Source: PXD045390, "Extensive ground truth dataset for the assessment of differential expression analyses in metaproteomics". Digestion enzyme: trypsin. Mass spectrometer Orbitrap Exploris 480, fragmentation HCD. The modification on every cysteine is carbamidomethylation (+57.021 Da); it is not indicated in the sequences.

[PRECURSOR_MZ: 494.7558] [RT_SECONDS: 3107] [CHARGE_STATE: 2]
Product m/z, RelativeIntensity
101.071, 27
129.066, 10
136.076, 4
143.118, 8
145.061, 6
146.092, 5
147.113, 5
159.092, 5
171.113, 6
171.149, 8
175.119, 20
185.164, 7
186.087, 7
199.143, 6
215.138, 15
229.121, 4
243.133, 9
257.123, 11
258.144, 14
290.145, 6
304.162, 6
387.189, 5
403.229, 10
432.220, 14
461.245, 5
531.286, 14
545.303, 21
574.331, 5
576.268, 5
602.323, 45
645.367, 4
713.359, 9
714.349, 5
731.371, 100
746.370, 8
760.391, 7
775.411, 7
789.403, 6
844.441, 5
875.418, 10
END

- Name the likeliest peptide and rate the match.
  1. SGIEAQLDR 99%

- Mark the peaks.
  731.371: y6; 602.323: y5; 101.071: imm Q; 175.119: y1; 215.138: internal-IE-CO; 531.286: y4; 258.144: b3; 403.229: y3; 713.359: y6-H2O; 243.133: internal-IE; 143.118: internal-GI-CO; 145.061: b2; 171.113: internal-GI; 290.145: y2; 387.189: b4

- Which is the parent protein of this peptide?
  Ribonuclease E (rne, Q1MIH4, Rhizobium johnstonii), residues 446 to 454 (other genes whose proteins hold it: 2).

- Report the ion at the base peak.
  m/z: 731.371 | Ion: y6 | Description: the last 6 residues (EAQLDR), charge 1+

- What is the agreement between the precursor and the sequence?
  The calculated m/z equals 494.7565; accordingly, the error equals -1.5 ppm.